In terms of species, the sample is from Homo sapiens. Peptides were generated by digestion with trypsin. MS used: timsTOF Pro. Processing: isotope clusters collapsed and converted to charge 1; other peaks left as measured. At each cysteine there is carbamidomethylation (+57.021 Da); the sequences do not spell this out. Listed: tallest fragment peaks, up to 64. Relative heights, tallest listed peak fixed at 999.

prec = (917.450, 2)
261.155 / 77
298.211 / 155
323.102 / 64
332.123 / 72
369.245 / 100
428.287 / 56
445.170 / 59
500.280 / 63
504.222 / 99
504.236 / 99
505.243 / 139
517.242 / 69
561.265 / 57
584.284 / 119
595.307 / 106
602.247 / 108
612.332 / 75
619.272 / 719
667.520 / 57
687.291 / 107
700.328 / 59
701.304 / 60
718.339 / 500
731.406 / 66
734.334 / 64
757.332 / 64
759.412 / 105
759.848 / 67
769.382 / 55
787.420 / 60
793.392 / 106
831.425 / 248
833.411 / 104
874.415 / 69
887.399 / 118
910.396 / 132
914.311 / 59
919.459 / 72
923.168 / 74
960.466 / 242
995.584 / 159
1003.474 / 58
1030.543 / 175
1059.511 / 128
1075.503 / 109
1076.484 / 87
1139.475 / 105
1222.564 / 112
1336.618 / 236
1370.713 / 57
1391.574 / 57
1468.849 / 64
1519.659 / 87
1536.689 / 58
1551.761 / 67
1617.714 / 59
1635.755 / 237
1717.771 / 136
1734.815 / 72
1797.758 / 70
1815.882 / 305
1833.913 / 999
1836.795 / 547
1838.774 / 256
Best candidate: VVVAENFDEIVN[Deamidated]NENK
How sure: moderate, 65%
Alternatives: VVVAENFDEIVNN[Deamidated]ENK (very weak, 20%); VVVAENFDEIVNNEN[Deamidated]K (very weak, 10%)
From protein: Protein disulfide-isomerase A3 (PDIA3, P30101)
Taxon: Homo sapiens
Measured neutral mass: 1832.885 Da
Ions assigned (best match): y5+ at 619.272 | y6+ at 718.339 | y7+ at 831.425 | y8+ at 960.466 | y14+ at 1635.755 | y11+ at 1336.618 | b3+ at 298.211 | y15-NH3+ at 1717.771 | y10+ at 1222.564 | y9+ at 1075.503 | y5-NH3+ at 602.247 | b6-NH3+ at 595.307 | b7+ at 759.412 | b4+ at 369.245 | y4+ at 504.236 | y13-NH3+ at 1519.659 | y2+ at 261.155 | b6+ at 612.332 | y15+ at 1734.815 | b8+ at 874.415 | y13-H2O++ at 759.848 | a7+ at 731.406 | y6-NH3+ at 701.304 | y14-H2O+ at 1617.714 | y6-H2O+ at 700.328 | b9+ at 1003.474 | y13+ at 1536.689